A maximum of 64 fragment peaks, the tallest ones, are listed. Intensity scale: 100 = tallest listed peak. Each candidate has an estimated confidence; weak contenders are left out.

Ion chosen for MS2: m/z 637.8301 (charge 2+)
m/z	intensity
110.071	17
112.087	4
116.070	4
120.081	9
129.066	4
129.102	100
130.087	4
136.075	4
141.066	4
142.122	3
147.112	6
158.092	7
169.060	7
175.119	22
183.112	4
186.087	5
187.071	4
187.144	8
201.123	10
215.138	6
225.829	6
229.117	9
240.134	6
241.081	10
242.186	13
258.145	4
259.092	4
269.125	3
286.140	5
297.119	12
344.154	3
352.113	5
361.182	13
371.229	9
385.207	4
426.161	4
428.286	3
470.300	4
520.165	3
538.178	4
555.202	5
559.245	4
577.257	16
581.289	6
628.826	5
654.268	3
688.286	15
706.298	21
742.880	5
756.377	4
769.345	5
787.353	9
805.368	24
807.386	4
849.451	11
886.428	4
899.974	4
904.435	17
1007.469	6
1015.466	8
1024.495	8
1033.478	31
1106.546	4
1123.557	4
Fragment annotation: 175.12 (y1 +R); 361.18 (y3 +GE); 577.26 (y5 +SE); 706.30 (y6 +E); 805.37 (y7 +V); 904.44 (y8 +V); 1033.48 (y9 +E); 581.29 (y10++ +K); 242.19 (b2 +LK); 371.23 (b3 +E); 470.30 (b4 +V); 158.09 (y1-NH3); 344.15 (y3-NH3); 559.25 (y5-H2O); 688.29 (y6-H2O); 787.35 (y7-H2O); 886.43 (y8-H2O); 1015.47 (y9-H2O); 628.83 (p-H2O++); 169.06 (internal-EG-H2O); 187.07 (internal-EG); 201.12 (internal-EV-CO); 229.12 (internal-EV); 240.13 (internal-KE-H2O); 258.15 (internal-KE); 112.09 (immonium R-NH3)
Suggested sequence: LKEVVESEGER
Probability: 99%
Calculated monoisotopic mass: 1273.6514 Da; Backbone bonds with an ion: 8 of 10; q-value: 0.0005; From protein: SWI/SNF complex subunit SMARCC2 (SMARCC2, Q8TAQ2); Organism: Homo sapiens; Measured neutral mass: 1273.646 Da; Termini: one end was not made by the enzyme; Order not fixed by the main ion series: S7-E8, G9-E10

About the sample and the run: The material is from Homo sapiens. Sample details: strain: Expi293F; material: purified recombinant PBAF complex bound to acetylated nucleosome; treatment: DSS cross-linking with ADP-BeF3. Protease for the digest: trypsin. Instrument: Q Exactive, HCD.